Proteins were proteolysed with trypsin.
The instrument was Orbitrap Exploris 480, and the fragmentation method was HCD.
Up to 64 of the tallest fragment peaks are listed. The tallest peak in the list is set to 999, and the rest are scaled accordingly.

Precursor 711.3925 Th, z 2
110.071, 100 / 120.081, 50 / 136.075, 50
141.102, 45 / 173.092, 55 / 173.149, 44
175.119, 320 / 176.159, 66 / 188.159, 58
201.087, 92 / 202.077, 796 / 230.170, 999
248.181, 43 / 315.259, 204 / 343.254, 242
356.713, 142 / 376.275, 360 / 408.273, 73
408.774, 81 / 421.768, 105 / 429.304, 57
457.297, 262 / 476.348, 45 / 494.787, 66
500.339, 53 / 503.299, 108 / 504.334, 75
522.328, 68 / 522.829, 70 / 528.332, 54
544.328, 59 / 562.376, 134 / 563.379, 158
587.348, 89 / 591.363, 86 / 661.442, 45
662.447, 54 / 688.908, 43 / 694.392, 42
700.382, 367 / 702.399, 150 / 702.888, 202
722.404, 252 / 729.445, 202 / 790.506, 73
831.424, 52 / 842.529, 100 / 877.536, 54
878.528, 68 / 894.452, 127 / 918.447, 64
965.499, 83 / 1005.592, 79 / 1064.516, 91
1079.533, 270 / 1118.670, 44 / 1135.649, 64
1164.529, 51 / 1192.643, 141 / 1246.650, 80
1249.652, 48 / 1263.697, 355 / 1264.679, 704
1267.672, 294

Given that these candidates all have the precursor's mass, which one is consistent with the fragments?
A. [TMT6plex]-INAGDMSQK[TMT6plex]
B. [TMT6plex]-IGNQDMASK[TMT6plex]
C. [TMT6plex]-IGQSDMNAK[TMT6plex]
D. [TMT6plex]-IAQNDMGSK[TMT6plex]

Select A ([TMT6plex]-INAGDMSQK[TMT6plex]). Matched b and y fragment ions: 13 for A, 3 for B, 5 for C and 3 for D.

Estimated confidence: 0.99
Interpreted peaks: y1 at 376.28, y2 at 504.33, y3 at 591.36, y4 at 722.40, y6 at 894.45, y7 at 965.50, y8 at 1079.53, b1 at 343.25, b2 at 457.30, b3 at 528.33, b5 at 700.38, b6 at 831.42, b7 at 918.45, a1 at 315.26, a2 at 429.30, a3 at 500.34, precursor-H2O²⁺ at 702.40, precursor-NH3²⁺ at 702.89, cleaved tag at 230.17